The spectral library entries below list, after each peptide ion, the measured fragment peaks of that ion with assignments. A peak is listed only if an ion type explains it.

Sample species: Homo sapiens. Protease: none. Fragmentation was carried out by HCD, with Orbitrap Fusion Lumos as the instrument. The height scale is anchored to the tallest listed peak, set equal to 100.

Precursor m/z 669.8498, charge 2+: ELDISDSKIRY
136.076/28% imm. Y
182.081/12% y1
201.123/13% internal IS
215.139/49% a2
225.123/12% b2-H2O
243.134/14% b2
338.184/5% y2
340.150/32% b3-H2O
358.160/29% b3
434.730/11% y7^2+
451.264/10% y3
491.271/14% y8^2+
548.786/20% y9^2+
605.327/11% y10^2+
660.846/30% prec-H2O^2+
666.394/30% y5
781.419/22% y6
850.442/7% y7-H2O
851.425/7% y7-NH3
868.452/100% y7
981.539/29% y8
1096.563/52% y9
Certainty: 99%

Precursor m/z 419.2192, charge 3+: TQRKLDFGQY
120.081/45% imm. F
136.076/100% imm. Y
182.081/52% y1
230.113/6% b2
293.114/15% y2-NH3
305.195/7% b5-H2O^2+
362.708/6% b6-H2O^2+
371.714/12% b6^2+
386.214/8% b3
436.244/5% b7-H2O^2+
445.248/11% b7^2+
464.753/7% b8-H2O^2+
473.758/12% b8^2+
529.274/7% b9-NH3^2+
537.788/4% b9^2+
627.396/5% b5
724.410/13% b6-H2O
742.422/16% b6
Certainty: 99%

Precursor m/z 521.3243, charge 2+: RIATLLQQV
118.086/7% y1
228.134/30% y2-H2O
229.118/29% y2-NH3
242.150/11% internal LQ
246.145/19% y2
257.124/4% internal QQ
334.726/10% b6^2+
341.229/4% b3
356.192/8% y3-H2O
357.176/10% y3-NH3
398.755/5% b7^2+
442.277/7% b4
462.785/5% b8^2+
527.365/9% a5
555.361/85% b5
640.450/22% a6
668.445/96% b6
768.510/19% a7
796.504/100% b7
907.537/4% b8-NH3
924.563/9% b8
Certainty: 99%

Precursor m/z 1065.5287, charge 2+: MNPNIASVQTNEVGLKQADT
184.108/12% internal NP-CO
200.103/6% internal QA
212.103/100% internal NP
246.091/25% b2
325.187/56% internal PNI
396.223/29% internal PNIA
434.190/10% y4
439.231/7% internal NPNI
440.160/13% b4-NH3
457.185/16% b4
483.257/8% internal PNIAS
542.277/11% a5
553.245/11% b5-NH3
562.284/40% y5
570.271/18% b5
624.281/12% b6-NH3
641.308/11% b6
675.367/7% y6
714.379/8% y7-H2O
732.389/49% y7
831.457/16% y8
934.479/7% y18-NH3^2+
942.991/10% y18^2+
943.488/19% y18^2+ iso1
960.501/9% y9
1074.546/12% y10
1175.590/25% y11
1285.643/9% y12-H2O
1286.627/19% y12-NH3
1303.649/25% y12
1402.722/18% y13
1489.750/32% y14
1560.784/48% y15
1673.877/8% y16
Certainty: 99%

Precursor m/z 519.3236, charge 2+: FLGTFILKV
120.081/75% imm. F
233.165/100% a2
242.186/12% internal LK
246.181/21% y2
261.159/21% b2
288.134/10% internal GTF-H2O
306.145/7% internal GTF
318.181/5% b3
359.265/12% y3
362.207/3% internal TFI
391.233/7% a4
401.217/6% b4-H2O
419.228/25% b4
472.349/5% y4
619.416/6% y5
661.367/5% b6-H2O
679.380/3% b6
720.466/4% y6
759.477/10% y7-H2O
777.487/88% y7
890.569/22% y8
Certainty: 99%